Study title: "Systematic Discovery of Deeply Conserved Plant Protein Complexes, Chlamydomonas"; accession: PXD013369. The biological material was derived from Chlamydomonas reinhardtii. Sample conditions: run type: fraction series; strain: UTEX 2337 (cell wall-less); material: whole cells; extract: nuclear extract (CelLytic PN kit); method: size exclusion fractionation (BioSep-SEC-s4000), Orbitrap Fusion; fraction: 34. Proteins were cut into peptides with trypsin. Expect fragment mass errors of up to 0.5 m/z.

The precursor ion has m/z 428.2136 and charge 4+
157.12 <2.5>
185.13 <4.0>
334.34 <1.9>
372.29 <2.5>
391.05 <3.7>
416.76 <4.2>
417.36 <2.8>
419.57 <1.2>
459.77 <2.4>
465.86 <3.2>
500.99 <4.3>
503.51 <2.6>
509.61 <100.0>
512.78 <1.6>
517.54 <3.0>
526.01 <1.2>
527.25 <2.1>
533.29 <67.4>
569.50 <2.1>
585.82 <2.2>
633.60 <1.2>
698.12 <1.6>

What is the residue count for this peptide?
It contains 14 residues.

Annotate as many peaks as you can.
500.99 is y8 2+; 569.50 is y9 2+; 465.86 is y11 3+; 509.61 is y12 3+; 533.29 is y13 3+; 185.13 is b2

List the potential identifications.
IAMEQHPFHLHGHR
Chance of being right: 99%
Other contenders: n/a

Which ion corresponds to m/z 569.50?
m/z 569.50, ion y9 2+, the last 9 residues (HPFHLHGHR), charge 2+.

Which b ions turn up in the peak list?
b2.